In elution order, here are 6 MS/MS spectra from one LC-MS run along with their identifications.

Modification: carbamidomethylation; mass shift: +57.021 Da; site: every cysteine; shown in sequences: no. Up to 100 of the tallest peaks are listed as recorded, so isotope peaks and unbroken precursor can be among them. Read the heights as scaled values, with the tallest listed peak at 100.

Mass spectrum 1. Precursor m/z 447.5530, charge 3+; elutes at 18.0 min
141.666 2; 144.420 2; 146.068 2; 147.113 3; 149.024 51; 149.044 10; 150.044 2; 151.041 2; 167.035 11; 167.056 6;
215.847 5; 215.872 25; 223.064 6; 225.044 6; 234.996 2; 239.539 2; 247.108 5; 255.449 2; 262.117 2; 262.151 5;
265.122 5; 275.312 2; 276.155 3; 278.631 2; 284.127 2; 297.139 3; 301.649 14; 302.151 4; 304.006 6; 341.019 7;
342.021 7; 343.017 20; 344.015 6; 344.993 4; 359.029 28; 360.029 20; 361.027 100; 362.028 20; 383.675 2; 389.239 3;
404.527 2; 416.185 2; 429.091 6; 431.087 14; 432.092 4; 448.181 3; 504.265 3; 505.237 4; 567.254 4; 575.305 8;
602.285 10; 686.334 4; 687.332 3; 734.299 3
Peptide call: AEHTQAQADLEK
Estimated probability: 0.90
Interpreted peaks: y1 147.11 | y2 276.16 | b5(2+) 284.13 | b7(2+) 383.68 | y3 389.24 | y4 504.27 | b5 567.25 | y5 575.31 | y6-NH3 686.33 | y6-NH3 iso1 687.33

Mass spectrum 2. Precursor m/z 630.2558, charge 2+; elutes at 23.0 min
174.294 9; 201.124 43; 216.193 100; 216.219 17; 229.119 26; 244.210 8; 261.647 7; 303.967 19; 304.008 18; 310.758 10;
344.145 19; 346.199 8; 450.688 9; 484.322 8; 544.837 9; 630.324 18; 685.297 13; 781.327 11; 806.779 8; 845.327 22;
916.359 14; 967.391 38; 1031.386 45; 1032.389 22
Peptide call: VEDACEM[Oxidation]YAR
Estimated probability: 0.90
Interpreted peaks: a2 201.12 | b2 229.12 | b3 344.15 | y5 685.30 | y6-CH4SO 781.33 | y6 845.33 | y7 916.36 | y8-CH4SO 967.39 | y8 1031.39 | y8 iso1 1032.39

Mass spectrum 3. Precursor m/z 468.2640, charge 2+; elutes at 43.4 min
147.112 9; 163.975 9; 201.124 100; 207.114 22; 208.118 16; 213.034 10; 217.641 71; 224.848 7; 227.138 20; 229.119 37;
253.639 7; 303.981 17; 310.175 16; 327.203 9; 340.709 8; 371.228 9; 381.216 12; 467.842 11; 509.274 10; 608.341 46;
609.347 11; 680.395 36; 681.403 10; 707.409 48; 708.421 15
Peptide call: DLVVQAYK
Estimated probability: 0.99
Interpreted peaks: y1 147.11 | a2 201.12 | b2 229.12 | y2 310.18 | internal VVQ 327.20 | y3 381.22 | y4 509.27 | y5 608.34 | y5 iso1 609.35 | y6 707.41

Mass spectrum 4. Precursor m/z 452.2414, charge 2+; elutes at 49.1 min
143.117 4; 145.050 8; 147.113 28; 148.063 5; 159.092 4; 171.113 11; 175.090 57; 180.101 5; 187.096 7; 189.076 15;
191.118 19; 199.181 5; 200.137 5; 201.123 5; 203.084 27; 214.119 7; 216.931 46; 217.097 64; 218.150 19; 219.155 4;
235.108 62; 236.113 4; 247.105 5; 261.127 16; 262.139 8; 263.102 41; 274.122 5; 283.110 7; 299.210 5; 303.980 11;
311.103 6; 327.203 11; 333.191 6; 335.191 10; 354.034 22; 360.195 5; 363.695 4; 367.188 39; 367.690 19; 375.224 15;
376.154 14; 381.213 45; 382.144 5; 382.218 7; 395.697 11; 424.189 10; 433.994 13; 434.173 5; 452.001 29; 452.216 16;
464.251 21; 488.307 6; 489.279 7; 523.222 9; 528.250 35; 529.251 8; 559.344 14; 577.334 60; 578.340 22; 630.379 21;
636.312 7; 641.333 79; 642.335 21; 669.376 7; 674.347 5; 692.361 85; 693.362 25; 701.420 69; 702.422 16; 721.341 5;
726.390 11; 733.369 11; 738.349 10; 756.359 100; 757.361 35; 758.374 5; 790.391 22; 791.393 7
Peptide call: LGPM[Oxidation]GVWK
Estimated probability: 0.90
Interpreted peaks: a2 143.12 | y1 147.11 | imm W 159.09 | b2 171.11 | y2 333.19 | y6-CH4SO(2+) 335.19 | y6(2+) 367.19 | y6(2+) iso1 367.69 | y7(2+) 395.70 | y4 489.28 | y5 636.31 | y7-CH4SO 726.39 | y6 733.37 | y7 790.39 | y7 iso1 791.39

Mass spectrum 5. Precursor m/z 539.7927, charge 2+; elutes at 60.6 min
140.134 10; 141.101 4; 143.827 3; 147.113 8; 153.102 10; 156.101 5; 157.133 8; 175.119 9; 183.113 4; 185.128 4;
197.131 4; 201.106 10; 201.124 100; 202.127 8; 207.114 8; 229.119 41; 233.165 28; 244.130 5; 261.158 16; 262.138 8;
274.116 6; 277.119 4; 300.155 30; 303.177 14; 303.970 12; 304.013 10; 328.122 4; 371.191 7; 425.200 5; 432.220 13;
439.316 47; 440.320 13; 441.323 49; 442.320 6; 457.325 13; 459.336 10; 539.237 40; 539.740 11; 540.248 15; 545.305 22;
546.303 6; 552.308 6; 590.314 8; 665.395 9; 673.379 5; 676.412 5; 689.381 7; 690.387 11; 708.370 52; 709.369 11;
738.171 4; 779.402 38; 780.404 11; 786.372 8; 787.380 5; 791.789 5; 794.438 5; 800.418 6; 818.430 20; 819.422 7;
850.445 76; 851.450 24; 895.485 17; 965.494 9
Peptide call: LFEVTDINK
Estimated probability: 0.90
Interpreted peaks: y1 147.11 | a2 233.17 | y2-NH3 244.13 | b2 261.16 | b5 590.31 | y6 689.38 | b7-H2O 800.42 | b7 818.43 | y8 965.49
Probable co-eluting peptide: DIAAYIEQR, charge 2, m/z 539.78; its peaks: y1 175.12 | b2 229.12 | b3 300.16 | y2 303.18 | b4 371.19 | y3 432.22 | y4 545.31 | y5 708.37 | y6 779.40 | y7 850.45

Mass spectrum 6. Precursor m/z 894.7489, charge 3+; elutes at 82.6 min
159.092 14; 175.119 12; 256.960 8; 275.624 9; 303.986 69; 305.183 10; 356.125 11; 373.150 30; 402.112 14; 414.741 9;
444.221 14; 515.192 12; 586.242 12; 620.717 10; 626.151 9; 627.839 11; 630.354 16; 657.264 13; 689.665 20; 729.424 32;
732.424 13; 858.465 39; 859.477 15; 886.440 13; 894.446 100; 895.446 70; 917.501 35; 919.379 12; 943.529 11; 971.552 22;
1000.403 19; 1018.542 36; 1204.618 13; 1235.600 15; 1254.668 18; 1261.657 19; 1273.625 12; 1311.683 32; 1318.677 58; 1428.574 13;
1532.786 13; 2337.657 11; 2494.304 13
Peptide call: FVDDHDEAADQQGPDALEVDNLLR
Estimated probability: 0.90
Interpreted peaks: y1 175.12 | y11(2+) 627.84 | y5 630.35 | y6 729.42 | y7 858.47 | y8 971.55 | b9 1000.40 | y11 1254.67 | y12 1311.68 | b13 1428.57

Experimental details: The sample was sourced from Danio rerio. The proteins underwent trypsin digestion. Mass spectrometer: Q Exactive HF. Fragmentation method: HCD.